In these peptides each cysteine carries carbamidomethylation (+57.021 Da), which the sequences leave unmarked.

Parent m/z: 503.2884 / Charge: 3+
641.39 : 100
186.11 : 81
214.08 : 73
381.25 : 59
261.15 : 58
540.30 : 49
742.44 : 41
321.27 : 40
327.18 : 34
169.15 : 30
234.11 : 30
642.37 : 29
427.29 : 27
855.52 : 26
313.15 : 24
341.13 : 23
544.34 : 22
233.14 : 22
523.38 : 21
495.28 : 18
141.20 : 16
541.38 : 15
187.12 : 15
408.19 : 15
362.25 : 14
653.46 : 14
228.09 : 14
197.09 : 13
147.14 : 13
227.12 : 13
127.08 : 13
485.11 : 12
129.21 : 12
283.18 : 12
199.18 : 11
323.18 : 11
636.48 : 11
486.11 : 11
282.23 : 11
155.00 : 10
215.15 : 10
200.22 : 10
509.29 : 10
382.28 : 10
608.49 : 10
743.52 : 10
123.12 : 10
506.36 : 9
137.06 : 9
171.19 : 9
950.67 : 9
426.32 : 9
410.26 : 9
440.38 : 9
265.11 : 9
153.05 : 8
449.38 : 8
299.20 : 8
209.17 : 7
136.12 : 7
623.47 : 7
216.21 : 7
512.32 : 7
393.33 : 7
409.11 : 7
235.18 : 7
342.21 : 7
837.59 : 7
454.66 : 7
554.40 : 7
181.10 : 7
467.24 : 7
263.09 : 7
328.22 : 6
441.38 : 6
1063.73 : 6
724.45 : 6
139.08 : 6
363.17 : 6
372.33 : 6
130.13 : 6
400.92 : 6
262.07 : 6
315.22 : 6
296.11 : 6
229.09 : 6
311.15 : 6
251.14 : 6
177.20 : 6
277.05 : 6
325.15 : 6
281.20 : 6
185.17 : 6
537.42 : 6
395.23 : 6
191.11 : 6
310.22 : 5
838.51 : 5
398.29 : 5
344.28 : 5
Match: NVVNLLLTPYFSK
Reliability: 0.99
Chemical formula: C72H114N16O19
Calculated mass: 1506.8446 Da
Error: -0.8 ppm
Intensity explained: 50%
Bonds covered: 11 of 12
Protein: 6-phosphogluconate dehydrogenase, decarboxylating (gnd, P57208)
Measured neutral mass: 1506.843 Da
Residues the ladder does not order: N1-V2
Annotated peaks: 136.12 -> immonium Y, 147.14 -> y1, 186.11 -> a2, 191.11 -> y3++, 197.09 -> b2-NH3, 214.08 -> b2, 234.11 -> y2, 313.15 -> b3, 321.27 -> y5++, 327.18 -> b6++, 381.25 -> y3, 382.28 -> y3 13C, 410.26 -> b4-NH3, 427.29 -> b4, 485.11 -> y8++, 512.32 -> a5, 540.30 -> b5, 544.34 -> y4, 641.39 -> y5, 642.37 -> y5 13C, 653.46 -> b6, 724.45 -> y6-H2O, 742.44 -> y6, 743.52 -> y6 13C, 855.52 -> y7

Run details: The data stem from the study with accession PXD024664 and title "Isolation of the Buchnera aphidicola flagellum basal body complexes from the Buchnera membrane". Species: Buchnera aphidicola str. APS (Acyrthosiphon pisum). Sample details: strain: APS (symbiont of Acyrthosiphon pisum); material: Buchnera cells isolated from pea aphids; host: Acyrthosiphon pisum line LSR1, 4th instar. Digestion protease: trypsin. The instrument in this experiment was Orbitrap Fusion. MS2 resolution: low (0.5 m/z tolerance).